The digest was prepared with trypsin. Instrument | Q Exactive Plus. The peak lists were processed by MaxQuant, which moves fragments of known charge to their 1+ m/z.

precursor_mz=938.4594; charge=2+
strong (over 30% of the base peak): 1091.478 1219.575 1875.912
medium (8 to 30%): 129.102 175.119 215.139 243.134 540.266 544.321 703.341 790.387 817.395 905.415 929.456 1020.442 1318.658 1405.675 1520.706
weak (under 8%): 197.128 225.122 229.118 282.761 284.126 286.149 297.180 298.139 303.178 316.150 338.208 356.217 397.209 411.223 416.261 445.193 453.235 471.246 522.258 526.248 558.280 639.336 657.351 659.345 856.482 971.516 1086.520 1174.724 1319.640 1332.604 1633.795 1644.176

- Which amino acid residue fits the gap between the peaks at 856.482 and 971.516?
  It works out to 115.034, which fits aspartate (D) (residue mass 115.027).

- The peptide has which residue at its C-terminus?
  Arginine (R).

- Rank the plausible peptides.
  - EILDSVKADDMDQIQR [99%]

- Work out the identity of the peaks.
  m/z 175.119: y1
m/z 215.139: a2
m/z 225.122: b2-H2O
m/z 229.118: internal LD
m/z 243.134: b2
m/z 286.149: y2-NH3
m/z 298.139: internal LDS-H2O
m/z 303.178: y2
m/z 316.150: internal LDS
m/z 338.208: b3-H2O
m/z 356.217: b3
m/z 416.261: y3
m/z 453.235: b4-H2O
m/z 471.246: b4
m/z 540.266: b5-H2O
m/z 544.321: y4
m/z 558.280: b5
m/z 639.336: b6-H2O
m/z 657.351: b6
m/z 659.345: y5
m/z 703.341: y12++
m/z 790.387: y6
m/z 817.395: y14++
m/z 856.482: b8
m/z 905.415: y7
m/z 929.456: parent-H2O++
m/z 971.516: b9
m/z 1020.442: y8
m/z 1091.478: y9
m/z 1219.575: y10
m/z 1318.658: y11
m/z 1332.604: b12
m/z 1405.675: y12
m/z 1520.706: y13
m/z 1633.795: y14
m/z 1875.912: parent

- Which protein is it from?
  DNA-directed RNA polymerase subunit Rpo4 (rpoF, A0A060HPQ3), residues 17 to 32.

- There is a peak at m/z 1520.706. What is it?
  At m/z 1520.706: y13, corresponding to the last 13 residues (DSVKADDMDQIQR), charge 1+.